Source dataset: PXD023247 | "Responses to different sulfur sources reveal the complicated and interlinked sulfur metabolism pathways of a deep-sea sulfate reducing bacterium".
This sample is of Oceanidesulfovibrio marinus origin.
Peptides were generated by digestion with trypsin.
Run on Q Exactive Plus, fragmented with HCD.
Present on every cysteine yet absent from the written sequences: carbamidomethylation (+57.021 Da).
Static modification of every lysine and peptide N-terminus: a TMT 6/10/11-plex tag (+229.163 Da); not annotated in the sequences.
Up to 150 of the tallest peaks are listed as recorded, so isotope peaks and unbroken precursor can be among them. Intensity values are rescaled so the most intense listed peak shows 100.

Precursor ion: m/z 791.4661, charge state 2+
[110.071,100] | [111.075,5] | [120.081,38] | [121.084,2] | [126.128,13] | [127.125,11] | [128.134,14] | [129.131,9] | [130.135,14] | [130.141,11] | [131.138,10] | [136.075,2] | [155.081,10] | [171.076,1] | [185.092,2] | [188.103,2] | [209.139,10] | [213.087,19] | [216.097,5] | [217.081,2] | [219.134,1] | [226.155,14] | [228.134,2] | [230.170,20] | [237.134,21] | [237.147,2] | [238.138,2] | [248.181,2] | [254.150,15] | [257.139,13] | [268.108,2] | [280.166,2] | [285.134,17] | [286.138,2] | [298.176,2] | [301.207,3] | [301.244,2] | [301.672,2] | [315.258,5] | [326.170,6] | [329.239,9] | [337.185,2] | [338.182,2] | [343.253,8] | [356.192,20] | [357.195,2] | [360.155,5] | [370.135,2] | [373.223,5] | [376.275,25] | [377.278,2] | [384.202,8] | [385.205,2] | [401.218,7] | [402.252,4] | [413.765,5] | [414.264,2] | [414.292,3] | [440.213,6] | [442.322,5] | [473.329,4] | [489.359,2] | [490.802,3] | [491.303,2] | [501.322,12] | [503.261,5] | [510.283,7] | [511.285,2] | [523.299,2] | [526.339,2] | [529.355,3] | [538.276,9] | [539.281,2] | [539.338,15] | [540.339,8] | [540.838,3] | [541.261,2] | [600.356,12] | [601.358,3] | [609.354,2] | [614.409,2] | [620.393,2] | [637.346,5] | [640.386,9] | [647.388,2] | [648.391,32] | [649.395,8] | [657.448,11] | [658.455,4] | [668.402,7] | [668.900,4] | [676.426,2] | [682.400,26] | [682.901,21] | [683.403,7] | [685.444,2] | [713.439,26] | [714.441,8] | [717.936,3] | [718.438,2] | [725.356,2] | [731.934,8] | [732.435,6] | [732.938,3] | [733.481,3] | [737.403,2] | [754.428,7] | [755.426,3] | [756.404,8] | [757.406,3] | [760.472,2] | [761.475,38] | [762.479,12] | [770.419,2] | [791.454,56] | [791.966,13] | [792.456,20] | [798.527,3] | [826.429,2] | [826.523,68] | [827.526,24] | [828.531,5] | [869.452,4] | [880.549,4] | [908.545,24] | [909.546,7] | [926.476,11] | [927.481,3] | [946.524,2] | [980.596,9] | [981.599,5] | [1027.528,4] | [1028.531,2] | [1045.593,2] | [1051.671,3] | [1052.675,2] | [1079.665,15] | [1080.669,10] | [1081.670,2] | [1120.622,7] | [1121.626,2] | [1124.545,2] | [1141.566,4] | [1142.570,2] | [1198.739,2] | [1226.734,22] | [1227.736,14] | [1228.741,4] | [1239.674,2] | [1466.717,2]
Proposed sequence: IAGELLPGVFHVT (99%)
Formula: C72[13C]4H121N16[15N]O19 | Calculated monoisotopic mass: 1580.9129 Da | Intensity explained: 58% | Backbone bonds with an ion: 10 of 12 | Protein match: Pyruvate:ferredoxin oxidoreductase (nifJ, A0ABX6NC80) | Location: 100-112 | Observed mass: 1580.918 Da | Stretches of unproven order: G3-E4, P7-G8
Assigned peaks:
* 110.07 = H immonium
* 111.08 = H immonium isotope
* 120.08 = F immonium
* 121.08 = F immonium isotope
* 126.13 = reporter ion
* 127.13 = reporter ion
* 128.13 = reporter ion
* 129.13 = reporter ion
* 130.14 = reporter ion
* 130.14 = reporter ion
* 131.14 = reporter ion
* 155.08 = internal PG
* 209.14 = internal HV-CO
* 219.13 = y_2
* 230.17 = intact tag
* 237.13 = internal HV
* 238.14 = internal HV isotope
* 254.15 = internal PGV
* 257.14 = internal FH-CO
* 285.13 = internal FH
* 286.14 = internal FH isotope
* 315.26 = a_1
* 338.18 = y_3-H2O
* 343.25 = b_1
* 356.19 = y_3
* 357.20 = y_3 isotope
* 384.20 = internal VFH
* 385.21 = internal VFH isotope
* 401.22 = internal PGVF
* 414.29 = b_2
* 503.26 = y_4
* 538.28 = internal PGVFH
* 539.28 = internal PGVFH isotope
* 600.36 = b_4
* 601.36 = b_4 isotope
* 637.35 = internal PGVFHV
* 682.40 = b_11 2+
* 682.90 = b_11 2+ isotope
* 683.40 = b_11 2+ 2nd isotope
* 685.44 = a_5
* 713.44 = b_5
* 714.44 = b_5 isotope
* 731.93 = b_12 2+
* 732.44 = b_12 2+ isotope
* 732.94 = b_12 2+ 2nd isotope
* 756.40 = y_7
* 757.41 = y_7 isotope
* 798.53 = a_6
* 826.52 = b_6
* 827.53 = b_6 isotope
* 828.53 = b_6 2nd isotope
* 980.60 = b_8
* 981.60 = b_8 isotope
* 1051.67 = a_9
* 1052.68 = a_9 isotope
* 1079.67 = b_9
* 1080.67 = b_9 isotope
* 1081.67 = b_9 2nd isotope
* 1198.74 = a_10
* 1226.73 = b_10
* 1227.74 = b_10 isotope
* 1228.74 = b_10 2nd isotope
* 1239.67 = y_12